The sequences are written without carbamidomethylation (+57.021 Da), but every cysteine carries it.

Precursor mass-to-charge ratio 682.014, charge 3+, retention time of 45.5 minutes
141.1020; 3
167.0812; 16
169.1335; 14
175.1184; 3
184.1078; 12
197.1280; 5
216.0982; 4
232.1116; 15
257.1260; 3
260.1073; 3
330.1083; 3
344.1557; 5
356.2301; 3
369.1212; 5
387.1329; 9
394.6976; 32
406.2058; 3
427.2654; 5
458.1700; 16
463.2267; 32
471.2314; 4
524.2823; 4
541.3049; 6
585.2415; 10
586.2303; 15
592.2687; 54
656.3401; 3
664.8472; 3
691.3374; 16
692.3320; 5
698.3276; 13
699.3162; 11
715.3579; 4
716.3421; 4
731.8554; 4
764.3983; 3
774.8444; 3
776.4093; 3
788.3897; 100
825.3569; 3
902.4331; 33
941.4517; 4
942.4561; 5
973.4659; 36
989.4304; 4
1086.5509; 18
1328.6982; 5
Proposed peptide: QMSGAQIK[GG]IANPVEGSSGR
Estimated confidence: 99%
Modifications: a diglycine remnant of ubiquitin on K8; Elemental formula: C83H142N28O30S; Intensity explained: 86%; Cleavages seen: 11 of 18; From protein: Poly(rC)-binding protein 1 (Pcbp1, P60335); Measured neutral mass: 2043.020 Da
Interpreted peaks:
169.1335  int PV-CO
175.1184  y1
197.1280  int PV
216.0982  int SGA
232.1116  a2
257.1260  int GAQ
260.1073  b2
330.1083  b3-NH3
344.1557  int SGAQ
356.2301  int IK[GG]
387.1329  b4-NH3
394.6976  y8++
406.2058  y4
427.2654  int K[GG]IA
458.1700  b5-NH3
463.2267  y5
471.2314  b8-NH3++
585.2415  b6-H2O
586.2303  b6-NH3
592.2687  y6
656.3401  y12-NH3++
664.8472  y12++
691.3374  y7
698.3276  b7-H2O
699.3162  b7-NH3
716.3421  b7
776.4093  y14-H2O++
788.3897  y8
902.4331  y9
941.4517  b8-NH3
973.4659  y10
1086.5509  y11
1328.6982  y12

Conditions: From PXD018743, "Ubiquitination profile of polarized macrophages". The sample is from Mus musculus. The sample: material: macrophages; treatment: vehicle (PBS); extract: K-ε-GG ubiquitin remnant peptide enrichment. The protease here was trypsin. The instrument in this experiment was Q Exactive; ions were fragmented by HCD.